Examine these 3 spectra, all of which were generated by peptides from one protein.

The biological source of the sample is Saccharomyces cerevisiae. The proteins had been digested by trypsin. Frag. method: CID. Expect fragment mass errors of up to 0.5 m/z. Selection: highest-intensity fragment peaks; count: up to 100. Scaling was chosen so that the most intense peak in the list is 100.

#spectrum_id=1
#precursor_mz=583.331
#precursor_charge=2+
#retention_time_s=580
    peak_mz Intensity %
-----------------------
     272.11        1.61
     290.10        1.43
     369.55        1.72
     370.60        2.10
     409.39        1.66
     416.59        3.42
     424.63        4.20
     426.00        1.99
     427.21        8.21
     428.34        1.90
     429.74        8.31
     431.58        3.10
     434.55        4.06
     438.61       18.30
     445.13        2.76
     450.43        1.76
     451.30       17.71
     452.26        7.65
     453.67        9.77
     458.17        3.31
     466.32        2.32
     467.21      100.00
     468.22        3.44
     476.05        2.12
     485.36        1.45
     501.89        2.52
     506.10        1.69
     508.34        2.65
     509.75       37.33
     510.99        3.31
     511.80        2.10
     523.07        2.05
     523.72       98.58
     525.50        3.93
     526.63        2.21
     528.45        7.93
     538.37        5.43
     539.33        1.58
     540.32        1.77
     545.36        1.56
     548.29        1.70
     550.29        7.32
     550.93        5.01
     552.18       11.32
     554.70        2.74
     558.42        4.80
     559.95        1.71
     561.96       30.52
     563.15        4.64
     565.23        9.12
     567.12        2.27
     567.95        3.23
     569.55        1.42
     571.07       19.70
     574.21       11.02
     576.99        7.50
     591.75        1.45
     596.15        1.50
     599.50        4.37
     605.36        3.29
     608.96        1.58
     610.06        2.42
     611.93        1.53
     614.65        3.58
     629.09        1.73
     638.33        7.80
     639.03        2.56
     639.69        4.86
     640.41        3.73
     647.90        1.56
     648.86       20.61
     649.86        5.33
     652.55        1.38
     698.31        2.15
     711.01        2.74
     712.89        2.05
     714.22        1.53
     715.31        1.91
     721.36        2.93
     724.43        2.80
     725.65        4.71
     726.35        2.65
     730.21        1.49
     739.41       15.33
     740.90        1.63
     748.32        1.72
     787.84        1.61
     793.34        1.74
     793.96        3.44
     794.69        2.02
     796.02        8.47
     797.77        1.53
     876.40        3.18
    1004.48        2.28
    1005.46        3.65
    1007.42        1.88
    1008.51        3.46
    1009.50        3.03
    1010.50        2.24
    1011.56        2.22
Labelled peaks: y4 = 427.21; y7 = 698.31; b3 = 638.33; b4 = 739.41; b5 = 876.40; b6++ = 467.21; b7++ = 523.72; b4-H2O = 721.36; p-H2O++ = 574.21; y4 M+1 = 428.34
Sequence: [+304.2054]-YGITHGLT (confidence 99%)

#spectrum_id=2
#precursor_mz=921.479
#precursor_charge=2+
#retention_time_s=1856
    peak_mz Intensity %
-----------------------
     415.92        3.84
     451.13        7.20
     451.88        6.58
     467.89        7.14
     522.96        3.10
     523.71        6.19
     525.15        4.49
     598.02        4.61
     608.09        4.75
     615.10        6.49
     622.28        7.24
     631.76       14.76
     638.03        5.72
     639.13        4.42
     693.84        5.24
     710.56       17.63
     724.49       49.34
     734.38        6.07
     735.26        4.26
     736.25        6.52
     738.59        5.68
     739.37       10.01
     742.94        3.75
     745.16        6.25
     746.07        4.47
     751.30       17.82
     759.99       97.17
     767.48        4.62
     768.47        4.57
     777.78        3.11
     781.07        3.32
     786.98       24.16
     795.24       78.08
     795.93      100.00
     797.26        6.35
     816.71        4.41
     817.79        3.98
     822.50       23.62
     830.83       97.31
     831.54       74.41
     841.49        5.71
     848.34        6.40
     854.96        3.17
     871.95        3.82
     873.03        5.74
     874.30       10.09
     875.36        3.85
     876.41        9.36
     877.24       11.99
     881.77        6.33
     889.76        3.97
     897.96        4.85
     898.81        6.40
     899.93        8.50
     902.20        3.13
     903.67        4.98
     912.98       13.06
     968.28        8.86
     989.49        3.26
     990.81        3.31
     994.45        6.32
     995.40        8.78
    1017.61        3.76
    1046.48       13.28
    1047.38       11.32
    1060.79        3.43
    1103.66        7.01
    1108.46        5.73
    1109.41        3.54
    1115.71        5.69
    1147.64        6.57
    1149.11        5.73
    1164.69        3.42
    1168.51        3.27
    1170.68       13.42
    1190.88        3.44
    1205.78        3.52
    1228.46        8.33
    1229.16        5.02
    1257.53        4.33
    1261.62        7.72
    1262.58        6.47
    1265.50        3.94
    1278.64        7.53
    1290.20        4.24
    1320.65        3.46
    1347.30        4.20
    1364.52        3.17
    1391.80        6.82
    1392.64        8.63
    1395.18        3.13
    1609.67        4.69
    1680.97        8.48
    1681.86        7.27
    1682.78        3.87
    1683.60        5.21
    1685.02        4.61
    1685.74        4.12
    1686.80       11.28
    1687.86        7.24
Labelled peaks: b2 = 525.15; b4 = 739.37; b5 = 876.41; b7 = 1046.48; b8 = 1147.64; b9 = 1261.62; b10++ = 724.49; b11++ = 759.99; b12++ = 795.24; b13++ = 830.83; a5 = 848.34; b9 M+1 = 1262.58
Sequence: [+304.2054]-YGITHGLTNWAAAY (confidence 99%)

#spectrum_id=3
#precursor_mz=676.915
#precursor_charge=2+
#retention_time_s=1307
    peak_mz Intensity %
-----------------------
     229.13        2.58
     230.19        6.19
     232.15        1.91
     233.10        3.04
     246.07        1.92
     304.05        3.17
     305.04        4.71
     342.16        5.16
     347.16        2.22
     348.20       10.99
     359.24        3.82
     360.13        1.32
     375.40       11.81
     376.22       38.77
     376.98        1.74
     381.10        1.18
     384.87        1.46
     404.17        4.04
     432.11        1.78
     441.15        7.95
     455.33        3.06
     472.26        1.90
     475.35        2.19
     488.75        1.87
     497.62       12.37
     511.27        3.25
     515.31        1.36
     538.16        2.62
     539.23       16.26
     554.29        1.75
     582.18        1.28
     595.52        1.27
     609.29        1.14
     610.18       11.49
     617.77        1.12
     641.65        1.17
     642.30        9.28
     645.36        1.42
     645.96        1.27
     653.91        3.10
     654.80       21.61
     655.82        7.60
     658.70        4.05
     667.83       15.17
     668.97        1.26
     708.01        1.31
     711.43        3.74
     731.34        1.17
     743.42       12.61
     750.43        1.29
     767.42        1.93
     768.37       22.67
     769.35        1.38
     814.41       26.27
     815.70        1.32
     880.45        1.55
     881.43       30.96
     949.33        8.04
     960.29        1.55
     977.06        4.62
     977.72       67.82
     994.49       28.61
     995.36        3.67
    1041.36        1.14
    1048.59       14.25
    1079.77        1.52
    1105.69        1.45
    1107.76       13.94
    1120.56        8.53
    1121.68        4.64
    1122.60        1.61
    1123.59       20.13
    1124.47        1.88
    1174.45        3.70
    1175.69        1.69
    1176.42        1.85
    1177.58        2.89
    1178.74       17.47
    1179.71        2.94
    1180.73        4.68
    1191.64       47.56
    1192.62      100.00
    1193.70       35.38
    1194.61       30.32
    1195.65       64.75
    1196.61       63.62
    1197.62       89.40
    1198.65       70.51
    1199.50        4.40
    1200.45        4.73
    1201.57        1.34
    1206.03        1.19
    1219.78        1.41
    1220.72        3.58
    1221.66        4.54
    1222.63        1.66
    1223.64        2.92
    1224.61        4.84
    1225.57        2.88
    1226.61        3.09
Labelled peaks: y3 = 359.24; y6 = 642.30; y7 = 743.42; y8 = 814.41; y9 = 977.72; b1 = 376.22; b2 = 539.23; b3 = 610.18; b4 = 711.43; b5 = 768.37; b6 = 881.43; b7 = 994.49; b8 = 1107.76; b9 = 1178.74; y2-NH3 = 229.13; y3-NH3 = 342.16; y4-NH3 = 455.33; a1 = 348.20; a2 = 511.27; p-H2O++ = 667.83; y3 M+1 = 360.13; b5 M+1 = 769.35; b7 M+1 = 995.36; b9 M+1 = 1179.71
Sequence: [+304.2054]-AYATGLLIAR (confidence 99%)

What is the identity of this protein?
Large ribosomal subunit protein uL18 (RPL5, P26321).

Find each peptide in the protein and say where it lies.
YGITHGLT (86-93), YGITHGLTNWAAAY (86-99), AYATGLLIAR (98-107).

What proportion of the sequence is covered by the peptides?
7%, that is 22 of 297 residues.